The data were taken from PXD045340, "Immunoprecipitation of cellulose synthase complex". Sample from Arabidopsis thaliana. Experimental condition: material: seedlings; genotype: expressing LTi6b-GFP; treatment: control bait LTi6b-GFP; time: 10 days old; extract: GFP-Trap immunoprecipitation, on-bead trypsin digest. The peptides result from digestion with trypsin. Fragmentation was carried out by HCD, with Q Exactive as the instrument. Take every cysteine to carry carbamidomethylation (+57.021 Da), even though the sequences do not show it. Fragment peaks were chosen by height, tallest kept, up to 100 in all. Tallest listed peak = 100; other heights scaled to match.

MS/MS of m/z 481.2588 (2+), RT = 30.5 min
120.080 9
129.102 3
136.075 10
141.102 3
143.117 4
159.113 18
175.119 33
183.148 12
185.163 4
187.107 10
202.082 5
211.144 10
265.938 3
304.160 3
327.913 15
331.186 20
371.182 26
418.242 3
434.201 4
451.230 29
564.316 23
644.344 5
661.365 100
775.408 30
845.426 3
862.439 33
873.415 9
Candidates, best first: {"VSNPLFER": 0.99}
PTMs: none; Molecular formula: C43H68N12O13; Calculated mass: 960.5029 Da; Error: +0.2 ppm; Intensity explained: 80%; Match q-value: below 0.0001; Residues whose order the peaks leave open: none
Peaks accounted for: 120.080 is imm(F), 159.113 is a2, 175.119 is y1, 183.148 is PL-CO internal, 187.107 is b2, 202.082 is SN internal, 211.144 is PL internal, 304.160 is y2, 331.186 is y5++, 434.201 is y3-NH3, 451.230 is y3, 564.316 is y4, 644.344 is y5-NH3, 661.365 is y5, 775.408 is y6, 862.439 is y7